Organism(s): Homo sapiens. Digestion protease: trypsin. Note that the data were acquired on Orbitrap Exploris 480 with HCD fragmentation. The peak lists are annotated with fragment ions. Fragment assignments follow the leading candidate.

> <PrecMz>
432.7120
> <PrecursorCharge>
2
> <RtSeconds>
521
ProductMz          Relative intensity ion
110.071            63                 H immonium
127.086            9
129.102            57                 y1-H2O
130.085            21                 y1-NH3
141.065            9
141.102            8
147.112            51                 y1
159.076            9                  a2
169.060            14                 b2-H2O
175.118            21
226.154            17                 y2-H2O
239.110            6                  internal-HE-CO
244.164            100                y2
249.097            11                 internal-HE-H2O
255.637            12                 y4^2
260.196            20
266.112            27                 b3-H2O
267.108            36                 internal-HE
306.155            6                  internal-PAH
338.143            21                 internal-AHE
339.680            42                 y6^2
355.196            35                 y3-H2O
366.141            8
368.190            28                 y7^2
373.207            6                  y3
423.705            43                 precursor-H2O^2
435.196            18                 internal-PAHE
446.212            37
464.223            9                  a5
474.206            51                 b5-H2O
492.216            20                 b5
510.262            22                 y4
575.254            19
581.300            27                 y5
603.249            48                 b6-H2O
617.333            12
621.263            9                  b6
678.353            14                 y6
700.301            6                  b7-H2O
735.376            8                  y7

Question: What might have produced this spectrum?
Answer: EGPAHEPK (firm)

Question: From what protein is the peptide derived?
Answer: Double-stranded RNA-specific adenosine deaminase (ADAR, P55265), residues 638 to 645.

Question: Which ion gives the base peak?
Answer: m/z 244.164 = y2; the last 2 residues (PK), charge 1+.